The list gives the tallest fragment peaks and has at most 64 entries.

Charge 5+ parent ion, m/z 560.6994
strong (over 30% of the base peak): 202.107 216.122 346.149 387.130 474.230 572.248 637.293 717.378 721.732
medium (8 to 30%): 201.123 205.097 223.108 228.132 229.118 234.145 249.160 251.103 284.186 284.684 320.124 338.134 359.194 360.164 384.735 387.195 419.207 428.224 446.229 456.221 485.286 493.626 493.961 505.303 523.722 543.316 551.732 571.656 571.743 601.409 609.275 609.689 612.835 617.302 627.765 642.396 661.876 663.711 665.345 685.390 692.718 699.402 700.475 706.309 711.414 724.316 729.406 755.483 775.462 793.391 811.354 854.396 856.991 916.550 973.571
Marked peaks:
m/z 234.145: y2 +SK
m/z 505.303: y5 +TGI
m/z 717.378: y7 +PD
m/z 359.194: y7 2+
m/z 661.876: y12 2+
m/z 711.414: y13 2+ +V
m/z 775.462: y14 2+ +K
m/z 856.991: y15 2+ +Y
m/z 571.656: y15 3+
m/z 663.711: y17 3+ +YI
m/z 692.718: y18 3+ +S
m/z 721.732: y19 3+ +S
m/z 387.195: b3 +RTE
m/z 474.230: b4 +S
m/z 637.293: b5 +Y
m/z 724.316: b6 +S
m/z 811.354: b7 +S
m/z 419.207: y8-NH3 2+
m/z 456.221: b4-H2O
m/z 706.309: b6-H2O
m/z 320.124: int(SYS-H2O)
m/z 338.134: int(SYS)
Best match: RTESYSSYIYKVLKQVHPDTGISK (0.99)
Mods: none
Chemical formula: C126H199N33O39
Error: +0.1 ppm
Explained intensity: 40%
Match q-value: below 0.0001
Species: Ectocarpus siliculosus
Precursor neutral mass: 2798.461 Da

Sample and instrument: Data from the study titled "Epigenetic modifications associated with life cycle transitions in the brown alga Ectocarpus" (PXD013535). organism=Ectocarpus siliculosus. Protein digestion was performed with trypsin. Acquired on Q Exactive HF-X with HCD.